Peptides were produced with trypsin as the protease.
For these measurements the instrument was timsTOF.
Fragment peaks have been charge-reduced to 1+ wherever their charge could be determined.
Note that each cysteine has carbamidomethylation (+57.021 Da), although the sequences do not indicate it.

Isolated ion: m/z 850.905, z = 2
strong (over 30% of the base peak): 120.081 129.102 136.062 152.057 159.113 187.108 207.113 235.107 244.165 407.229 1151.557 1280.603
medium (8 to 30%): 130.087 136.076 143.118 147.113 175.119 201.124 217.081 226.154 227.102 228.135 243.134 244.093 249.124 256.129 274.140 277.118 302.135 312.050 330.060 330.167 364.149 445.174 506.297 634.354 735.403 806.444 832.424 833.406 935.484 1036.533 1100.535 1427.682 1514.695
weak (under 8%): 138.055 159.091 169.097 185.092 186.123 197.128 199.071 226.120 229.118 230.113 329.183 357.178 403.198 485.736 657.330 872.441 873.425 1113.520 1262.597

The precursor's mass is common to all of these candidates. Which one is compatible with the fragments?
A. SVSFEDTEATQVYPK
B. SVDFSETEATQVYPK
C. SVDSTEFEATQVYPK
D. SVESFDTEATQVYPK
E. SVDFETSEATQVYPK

Option A. Matched b and y ion counts: 14 for A, 12 for B, 11 for C, 12 for D and 11 for E.

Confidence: 0.99
Ions assigned: {"147.113": "y1", "244.165": "y2", "407.229": "y3", "506.297": "y4", "634.354": "y5", "735.403": "y6", "806.444": "y7", "935.484": "y8", "1036.533": "y9", "1151.557": "y10", "1280.603": "y11", "1514.695": "y13", "187.108": "b2", "274.140": "b3", "129.102": "y1-18", "130.087": "y1-17", "226.154": "y2-18", "1262.597": "y11-18", "169.097": "b2-18", "256.129": "b3-18", "403.198": "b4-18", "159.113": "a2", "199.071": "DT-18 internal", "207.113": "SF-28 internal", "217.081": "DT internal", "228.135": "QV internal", "230.113": "TQ internal", "235.107": "SF internal", "249.124": "FE-28 internal", "277.118": "FE internal", "302.135": "TEA internal", "329.183": "TQV internal", "364.149": "SFE internal", "120.081": "imm. F", "136.076": "imm. Y"}